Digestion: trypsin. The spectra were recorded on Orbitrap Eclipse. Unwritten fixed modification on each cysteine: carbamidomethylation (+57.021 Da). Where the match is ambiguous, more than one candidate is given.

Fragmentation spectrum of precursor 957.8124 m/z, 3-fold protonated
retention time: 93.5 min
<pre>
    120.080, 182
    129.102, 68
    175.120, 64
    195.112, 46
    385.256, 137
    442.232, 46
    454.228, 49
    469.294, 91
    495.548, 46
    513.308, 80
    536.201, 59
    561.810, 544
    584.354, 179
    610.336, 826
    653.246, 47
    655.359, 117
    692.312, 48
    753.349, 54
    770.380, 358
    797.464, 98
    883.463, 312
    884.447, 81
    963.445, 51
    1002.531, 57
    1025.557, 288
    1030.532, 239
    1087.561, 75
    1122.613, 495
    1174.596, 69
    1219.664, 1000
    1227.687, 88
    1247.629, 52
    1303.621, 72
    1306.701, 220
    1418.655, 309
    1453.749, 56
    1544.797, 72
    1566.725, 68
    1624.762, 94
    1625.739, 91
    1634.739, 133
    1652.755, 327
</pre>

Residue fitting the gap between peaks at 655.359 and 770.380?
The peaks are 115.021 apart, matching aspartate (D) with residue mass 115.027.

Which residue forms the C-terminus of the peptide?
It is arginine (R).

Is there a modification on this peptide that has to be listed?
No reportable modification.

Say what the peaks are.
1219.664: y12
610.336: y12^2
561.810: y11^2
1122.613: y11
770.380: b8
1652.755: b16
883.463: b9
1418.655: b14
1025.557: y10
1030.532: b10
1306.701: y13
120.080: imm. F
584.354: y6
385.256: y3
1634.739: b16-H2O
655.359: b7
797.464: y8
1624.762: a16
469.294: b5
1087.561: b11
1303.621: b13
1174.596: b12
175.120: y1
1453.749: y14
753.349: b8-NH3
195.112: PP internal
442.232: b9^2

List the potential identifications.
{"RAAAVADDIFGSEDFSPPPMNVAGAPLR": "very strong, 99%"}

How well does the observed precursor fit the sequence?
Calculation gives m/z 957.8080, hence an error of +4.6 ppm.